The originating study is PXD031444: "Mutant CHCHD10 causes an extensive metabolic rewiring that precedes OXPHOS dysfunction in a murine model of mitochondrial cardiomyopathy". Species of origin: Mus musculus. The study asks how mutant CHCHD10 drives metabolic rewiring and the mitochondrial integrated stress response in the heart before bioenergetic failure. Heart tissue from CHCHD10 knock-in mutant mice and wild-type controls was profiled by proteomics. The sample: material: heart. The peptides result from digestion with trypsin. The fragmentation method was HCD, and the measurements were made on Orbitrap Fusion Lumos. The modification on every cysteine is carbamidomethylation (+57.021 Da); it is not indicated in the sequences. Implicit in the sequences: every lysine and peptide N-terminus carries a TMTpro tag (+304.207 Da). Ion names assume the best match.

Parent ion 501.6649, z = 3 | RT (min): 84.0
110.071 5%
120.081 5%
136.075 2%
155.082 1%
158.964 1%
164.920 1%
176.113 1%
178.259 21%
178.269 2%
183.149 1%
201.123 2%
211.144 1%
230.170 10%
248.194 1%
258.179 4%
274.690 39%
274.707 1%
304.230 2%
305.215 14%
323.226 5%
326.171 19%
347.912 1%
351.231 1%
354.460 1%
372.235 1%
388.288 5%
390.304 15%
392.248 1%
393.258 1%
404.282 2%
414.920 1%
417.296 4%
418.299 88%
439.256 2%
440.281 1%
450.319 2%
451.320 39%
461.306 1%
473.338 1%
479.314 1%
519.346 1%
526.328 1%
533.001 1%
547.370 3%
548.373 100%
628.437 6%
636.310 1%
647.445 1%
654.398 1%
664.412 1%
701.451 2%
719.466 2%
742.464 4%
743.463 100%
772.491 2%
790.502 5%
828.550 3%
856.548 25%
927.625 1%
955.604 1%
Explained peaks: 451.32: y1 +K, 548.37: y2 +P, 274.69: y2++, 647.45: y3 +V, 418.30: b1 +I, 628.44: b3 +PL, 743.46: b4 +D, 856.55: b5 +L, 390.30: a1, 828.55: a5, 183.15: int. PL-CO, 211.14: int. PL, 326.17: int. PLD, 439.26: int. PLDL, 305.22: tag ion
Best match: IPLDLVPK
Reliability: 0.99
Also possible: n/a
Modifications: only the fixed ones; Formula: C59[13C]14H125N11[15N]4O17; Calculated monoisotopic mass: 1501.9729 Da; Mass error: -0.0 ppm; Share of listed intensity explained: 79%; Backbone bonds with an ion: 6 of 7; Protein: Complement C5 (C5, P06684); Location: 967-974; Species: Mus musculus; Neutral mass: 1501.973 Da